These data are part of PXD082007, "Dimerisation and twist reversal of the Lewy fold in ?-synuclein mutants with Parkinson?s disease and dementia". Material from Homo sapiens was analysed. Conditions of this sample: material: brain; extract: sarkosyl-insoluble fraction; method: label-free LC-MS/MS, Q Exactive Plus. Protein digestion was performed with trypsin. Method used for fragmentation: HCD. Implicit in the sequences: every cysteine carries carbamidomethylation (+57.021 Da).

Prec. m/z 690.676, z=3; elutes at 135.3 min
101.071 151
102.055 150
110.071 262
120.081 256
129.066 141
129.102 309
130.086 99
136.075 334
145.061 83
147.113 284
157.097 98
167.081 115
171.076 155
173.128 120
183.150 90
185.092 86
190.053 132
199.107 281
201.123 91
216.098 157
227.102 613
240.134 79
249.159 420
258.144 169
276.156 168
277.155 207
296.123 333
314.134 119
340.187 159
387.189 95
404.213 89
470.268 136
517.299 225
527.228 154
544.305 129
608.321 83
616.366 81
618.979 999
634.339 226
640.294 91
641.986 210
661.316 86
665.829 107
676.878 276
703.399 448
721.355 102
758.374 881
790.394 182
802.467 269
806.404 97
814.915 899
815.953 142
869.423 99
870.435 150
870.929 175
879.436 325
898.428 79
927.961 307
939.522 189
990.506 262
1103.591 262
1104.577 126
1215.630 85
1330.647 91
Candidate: AGSPELGQDFEHVSVLQEK (prob. 99%)
Molecular formula: C90H140N24O32
Monoisotopic mass: 2069.0065 Da
Share of listed intensity explained: 72%
Cleavages seen: 15 of 18
Taxon: Homo sapiens
Neutral mass: 2069.006 Da
Peptide ends: one end was not made by the enzyme
Stretches of unproven order: A1-G2, G7-Q8, F10-E11
Peak labels:
101.071  a2
102.055  imm. E
110.071  imm. H
120.081  imm. F
129.066  b2
129.102  y1-H2O
130.086  y1-NH3
145.061  internal-GS
147.113  y1
157.097  internal-SP-CO
167.081  internal-SP-H2O
185.092  internal-SP
199.107  internal-PE-CO
216.098  b3
227.102  internal-PE
258.144  y2-H2O
276.156  y2
296.123  internal-SPE-H2O
314.134  internal-SPE
340.187  internal-PEL
387.189  y3-NH3
404.213  y3
470.268  y8²⁺
517.299  y4
608.321  y10²⁺
616.366  y5
618.979  y16³⁺
640.294  internal-PELGQD
665.829  y11²⁺
703.399  y6
721.355  y12-NH3²⁺
758.374  y13²⁺
802.467  y7
806.404  y14-NH3²⁺
814.915  y14²⁺
870.435  y15-H2O²⁺
870.929  y15-NH3²⁺
879.436  y15²⁺
927.961  y16²⁺
939.522  y8
1215.630  y10
1330.647  y11